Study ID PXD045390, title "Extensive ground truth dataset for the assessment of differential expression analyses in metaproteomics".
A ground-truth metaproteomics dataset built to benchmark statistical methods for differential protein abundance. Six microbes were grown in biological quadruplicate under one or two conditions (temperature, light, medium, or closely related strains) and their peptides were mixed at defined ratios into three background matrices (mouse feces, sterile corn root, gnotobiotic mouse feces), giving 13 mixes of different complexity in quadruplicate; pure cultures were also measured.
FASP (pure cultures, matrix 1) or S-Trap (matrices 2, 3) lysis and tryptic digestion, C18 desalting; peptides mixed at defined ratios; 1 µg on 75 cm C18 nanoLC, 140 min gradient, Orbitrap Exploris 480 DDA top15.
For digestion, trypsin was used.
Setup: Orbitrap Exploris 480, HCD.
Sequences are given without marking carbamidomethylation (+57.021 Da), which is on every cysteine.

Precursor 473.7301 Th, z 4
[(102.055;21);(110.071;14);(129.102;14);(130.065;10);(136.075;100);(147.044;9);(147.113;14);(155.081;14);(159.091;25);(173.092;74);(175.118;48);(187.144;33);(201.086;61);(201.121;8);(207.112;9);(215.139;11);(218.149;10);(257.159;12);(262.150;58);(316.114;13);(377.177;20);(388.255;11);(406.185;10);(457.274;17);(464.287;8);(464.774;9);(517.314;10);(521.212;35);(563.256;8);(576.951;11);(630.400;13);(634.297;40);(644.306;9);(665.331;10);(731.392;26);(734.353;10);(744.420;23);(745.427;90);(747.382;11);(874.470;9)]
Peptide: YADRVPVRENEWDSR [high]
Chemical formula: C81H122N26O27; Precursor error: -3.2 ppm; Intensity explained: 34%; Measured neutral mass: 1890.891 Da; Residues whose order the peaks leave open: A2-V5, P6-E11
Peak labels:
136.075: Imm-Y
262.150: y2
175.118: y1
159.091: Imm-W
102.055: Imm-E
377.177: y3
576.951: y14+++
665.331: b11++
207.112: a2
644.306: y10++
563.256: y4
Apparently also in the isolation window: EAILDCAR [z=2] - b2 201.086, y3 406.185, y4 521.212, y5 634.297, y6 747.382